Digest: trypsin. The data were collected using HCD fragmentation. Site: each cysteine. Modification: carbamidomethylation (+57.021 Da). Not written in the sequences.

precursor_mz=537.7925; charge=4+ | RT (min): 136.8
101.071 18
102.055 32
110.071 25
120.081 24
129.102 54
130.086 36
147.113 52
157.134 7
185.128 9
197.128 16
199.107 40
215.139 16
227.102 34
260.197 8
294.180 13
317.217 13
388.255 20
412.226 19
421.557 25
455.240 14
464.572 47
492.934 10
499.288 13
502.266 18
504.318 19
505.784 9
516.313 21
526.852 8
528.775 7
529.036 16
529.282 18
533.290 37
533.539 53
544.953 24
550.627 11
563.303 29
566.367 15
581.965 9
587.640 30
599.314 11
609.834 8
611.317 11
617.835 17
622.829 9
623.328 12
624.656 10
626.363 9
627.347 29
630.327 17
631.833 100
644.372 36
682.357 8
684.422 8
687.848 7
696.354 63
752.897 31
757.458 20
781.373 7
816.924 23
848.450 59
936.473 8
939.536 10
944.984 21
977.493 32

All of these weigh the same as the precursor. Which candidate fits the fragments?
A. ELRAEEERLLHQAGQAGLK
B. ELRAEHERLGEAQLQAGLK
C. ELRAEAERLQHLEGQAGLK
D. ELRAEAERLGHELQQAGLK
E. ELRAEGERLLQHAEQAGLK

D, that is, ELRAEAERLGHELQQAGLK. Totals of matched b and y ions: 16 for A, 15 for B, 12 for C, 21 for D and 12 for E.

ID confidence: 99%
Fragment assignments:
101.071,imm(Q)
102.055,a1
110.071,imm(H)
129.102,y1-18
130.086,y1-17
147.113,y1
215.139,a2
260.197,y2
317.217,y3
388.255,y4
421.557,b11(3+)
464.572,b12(3+)
499.288,y5-17
502.266,b13(3+)
516.313,y5
533.290,precursor-18(4+)
533.539,precursor-17(4+)
544.953,b14(3+)
563.303,b10(2+)
587.640,b15(3+)
599.314,b5
611.317,b16(3+)
622.829,b11-18(2+)
623.328,b11-18(2+) M+1
627.347,y6-17
630.327,b17(3+)
631.833,b11(2+)
644.372,y6
696.354,b12(2+)
752.897,b13(2+)
757.458,y7
816.924,b14(2+)
936.473,b17-17(2+)
944.984,b17(2+)